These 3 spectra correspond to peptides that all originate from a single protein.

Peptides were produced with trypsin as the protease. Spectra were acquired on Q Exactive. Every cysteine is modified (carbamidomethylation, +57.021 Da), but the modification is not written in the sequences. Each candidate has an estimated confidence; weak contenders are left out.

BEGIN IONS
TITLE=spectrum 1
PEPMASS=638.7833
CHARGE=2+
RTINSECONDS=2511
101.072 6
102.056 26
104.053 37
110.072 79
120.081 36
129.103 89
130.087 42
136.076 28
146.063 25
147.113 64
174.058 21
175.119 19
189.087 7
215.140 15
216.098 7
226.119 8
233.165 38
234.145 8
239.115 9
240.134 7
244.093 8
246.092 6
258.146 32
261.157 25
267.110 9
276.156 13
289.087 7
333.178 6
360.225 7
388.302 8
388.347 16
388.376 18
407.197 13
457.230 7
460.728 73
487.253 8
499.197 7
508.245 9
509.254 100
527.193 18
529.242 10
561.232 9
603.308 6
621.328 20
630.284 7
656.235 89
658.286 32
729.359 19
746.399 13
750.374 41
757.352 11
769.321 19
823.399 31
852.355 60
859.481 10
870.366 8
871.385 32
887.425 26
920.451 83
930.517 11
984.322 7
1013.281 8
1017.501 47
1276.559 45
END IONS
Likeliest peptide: (ac)-MDTHEITMEK - 0.99
Annotation:
102.056 immonium E
104.053 immonium M
110.072 immonium H
129.103 y1-H2O
130.087 y1-NH3
146.063 a1
147.113 y1
174.058 b1
258.146 y2-H2O
276.156 y2
289.087 b2
407.197 y3
499.197 a4
508.245 y4
527.193 b4
621.328 y5
656.235 b5
750.374 y6
769.321 b6
852.355 b7-H2O
870.366 b7
887.425 y7
1276.559 p

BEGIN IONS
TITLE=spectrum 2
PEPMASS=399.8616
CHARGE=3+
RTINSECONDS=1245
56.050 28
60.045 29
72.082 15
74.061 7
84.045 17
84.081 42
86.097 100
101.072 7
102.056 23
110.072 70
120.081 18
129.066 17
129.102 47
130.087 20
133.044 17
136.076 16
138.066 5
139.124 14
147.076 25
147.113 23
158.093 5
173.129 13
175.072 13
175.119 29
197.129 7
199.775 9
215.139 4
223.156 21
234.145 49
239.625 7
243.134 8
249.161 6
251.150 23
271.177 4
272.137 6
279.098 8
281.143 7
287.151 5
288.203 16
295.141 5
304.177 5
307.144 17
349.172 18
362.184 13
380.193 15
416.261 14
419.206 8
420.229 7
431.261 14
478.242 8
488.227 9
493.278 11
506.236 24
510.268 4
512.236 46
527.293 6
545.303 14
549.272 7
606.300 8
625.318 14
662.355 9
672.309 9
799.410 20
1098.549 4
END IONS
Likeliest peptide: FRDSM(ox)EQIR - 0.99
Annotation:
60.045 immonium S
84.045 immonium E-H2O
86.097 immonium L/I
101.072 immonium Q
102.056 immonium E
120.081 immonium F
158.093 y1-NH3
175.119 y1
271.177 y2-NH3
287.151 b2-NH3
288.203 y2
304.177 b2
416.261 y3
419.206 b3
478.242 a4
488.227 b4-H2O
506.236 b4
512.236 b8++
527.293 y4-H2O
545.303 y4

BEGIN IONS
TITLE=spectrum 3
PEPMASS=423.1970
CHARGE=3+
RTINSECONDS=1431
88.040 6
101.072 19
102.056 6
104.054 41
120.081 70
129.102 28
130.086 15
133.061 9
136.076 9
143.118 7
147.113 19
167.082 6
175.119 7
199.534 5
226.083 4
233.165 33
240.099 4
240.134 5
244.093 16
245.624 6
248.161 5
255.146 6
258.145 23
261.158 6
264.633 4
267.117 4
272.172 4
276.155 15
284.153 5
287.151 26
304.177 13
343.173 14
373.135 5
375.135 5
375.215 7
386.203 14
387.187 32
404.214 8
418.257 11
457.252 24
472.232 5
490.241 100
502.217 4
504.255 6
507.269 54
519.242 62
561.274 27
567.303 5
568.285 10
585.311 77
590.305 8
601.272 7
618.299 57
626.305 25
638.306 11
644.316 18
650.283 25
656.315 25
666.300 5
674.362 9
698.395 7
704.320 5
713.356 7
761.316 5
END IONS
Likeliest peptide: FRADQMDQEK - 0.99
Annotation:
88.040 immonium D
101.072 immonium Q
102.056 immonium E
104.054 immonium M
120.081 immonium F
129.102 y1-H2O
130.086 y1-NH3
147.113 y1
244.093 int. DQ
245.624 b4++
258.145 y2-H2O
276.155 y2
287.151 b2-NH3
304.177 b2
343.173 int. RAD
373.135 int. DQE
375.135 int. DQM
375.215 b3
386.203 y3-H2O
387.187 y3-NH3
404.214 y3
472.232 b4-H2O
490.241 b4
502.217 y4-NH3
519.242 y4
590.305 a5
601.272 b5-NH3
618.299 b5
650.283 y5
761.316 y6-NH3

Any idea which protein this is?
Glycine--tRNA ligase (glyQS, A0A0B7GZ58, Treponema phagedenis).

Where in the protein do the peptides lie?
MDTHEITMEK (3-12), FRADQMDQEK (102-111), FRDSMEQIR (424-432).

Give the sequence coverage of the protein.
A total of 29 of 452 residues (6%).